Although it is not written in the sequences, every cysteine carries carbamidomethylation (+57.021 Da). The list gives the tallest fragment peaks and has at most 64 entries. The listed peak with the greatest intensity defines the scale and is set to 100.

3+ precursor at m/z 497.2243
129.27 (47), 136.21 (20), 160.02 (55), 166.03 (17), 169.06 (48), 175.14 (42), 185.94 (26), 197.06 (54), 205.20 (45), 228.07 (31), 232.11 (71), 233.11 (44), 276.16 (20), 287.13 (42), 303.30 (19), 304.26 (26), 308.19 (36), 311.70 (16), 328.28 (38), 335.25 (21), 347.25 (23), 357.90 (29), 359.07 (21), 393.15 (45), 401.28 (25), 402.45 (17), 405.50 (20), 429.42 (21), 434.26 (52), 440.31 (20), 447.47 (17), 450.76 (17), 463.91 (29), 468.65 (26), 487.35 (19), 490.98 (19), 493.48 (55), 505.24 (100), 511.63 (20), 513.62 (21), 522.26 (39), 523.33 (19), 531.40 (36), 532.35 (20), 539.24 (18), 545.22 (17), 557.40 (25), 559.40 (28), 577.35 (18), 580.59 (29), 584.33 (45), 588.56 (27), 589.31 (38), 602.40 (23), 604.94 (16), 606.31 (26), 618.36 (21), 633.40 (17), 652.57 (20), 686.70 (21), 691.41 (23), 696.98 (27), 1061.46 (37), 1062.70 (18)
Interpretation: MTPVPDDTQASDGR, probability 0.99
Modifications: none
Elemental formula: C59H96N18O25S
Calculated mass: 1488.6515 Da
Error: -0.3 ppm
Explained intensity: 26%
Bond coverage: 7 of 13
Fragment annotation: 175.14 [y1], 232.11 [y2], 347.25 [y3], 434.26 [y4], 505.24 [y5], 633.40 [y6], 1061.46 [y10], 531.40 [y10++], 429.42 [b8++], 493.48 [b9++], 205.20 [a2]

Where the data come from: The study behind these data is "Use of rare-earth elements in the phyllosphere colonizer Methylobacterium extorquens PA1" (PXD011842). Biological source: Methylorubrum extorquens PA1. Proteins were subjected to digestion with trypsin. Fragment spectra were generated by HCD and measured on Orbitrap Fusion. Fragment m/z values are accurate only to about 0.5.